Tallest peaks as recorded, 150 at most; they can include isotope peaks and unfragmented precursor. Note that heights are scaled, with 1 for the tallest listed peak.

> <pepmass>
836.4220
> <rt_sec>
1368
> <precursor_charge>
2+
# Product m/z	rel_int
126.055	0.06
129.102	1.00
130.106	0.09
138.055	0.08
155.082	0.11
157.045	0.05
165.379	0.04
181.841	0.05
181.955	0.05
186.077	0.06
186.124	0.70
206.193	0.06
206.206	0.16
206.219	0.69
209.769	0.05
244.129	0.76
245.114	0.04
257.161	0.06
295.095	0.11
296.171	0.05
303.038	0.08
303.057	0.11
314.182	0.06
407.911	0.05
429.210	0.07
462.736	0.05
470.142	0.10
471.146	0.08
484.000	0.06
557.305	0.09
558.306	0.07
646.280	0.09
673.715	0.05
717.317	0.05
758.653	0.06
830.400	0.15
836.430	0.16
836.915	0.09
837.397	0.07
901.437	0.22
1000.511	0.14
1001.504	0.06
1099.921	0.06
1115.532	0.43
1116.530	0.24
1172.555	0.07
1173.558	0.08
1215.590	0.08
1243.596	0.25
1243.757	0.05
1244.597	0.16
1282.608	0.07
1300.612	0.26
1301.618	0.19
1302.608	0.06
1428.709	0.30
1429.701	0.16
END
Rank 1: GESRSEALAVDGAGKPGA
Probability correct: 99%
Monoisotopic mass: 1670.8224 Da
Precursor error: +4.2 ppm
Cleavages seen: 10 of 17
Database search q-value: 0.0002
Protein: Chromogranin-A (CHGA, P10645)
Organism: Homo sapiens
Peptide ends: one end was not made by the enzyme
Order not fixed by the main ion series: G1-E6, P16-A18
Peak annotations: y3+ (244.129); y7+ (557.305); b6+ (646.280); b7+ (717.317); b8+ (830.400); b9+ (901.437); b10+ (1000.511); b11+ (1115.532); b12+ (1172.555); b13+ (1243.596); b14+ (1300.612); b15+ (1428.709); b14-H2O+ (1282.608); a13+ (1215.590); internal AGK (257.161); internal GAGK (314.182); y7+ isotope (558.306); b11+ isotope (1116.530); b12+ isotope (1173.558); b13+ isotope (1244.597); b14+ isotope (1301.618); b15+ isotope (1429.701)

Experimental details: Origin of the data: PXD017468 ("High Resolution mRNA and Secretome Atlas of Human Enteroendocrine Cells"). organism=Homo sapiens. Sample conditions: material: organoid conditioned medium; treatment: forskolin; dose: 10 µM; time: 24 h secretion after 5 days differentiation; extract: 10 kDa filtrate, endogenous peptides. Proteins were proteolysed with trypsin. Fragmentation: HCD; instrument: Q Exactive HF.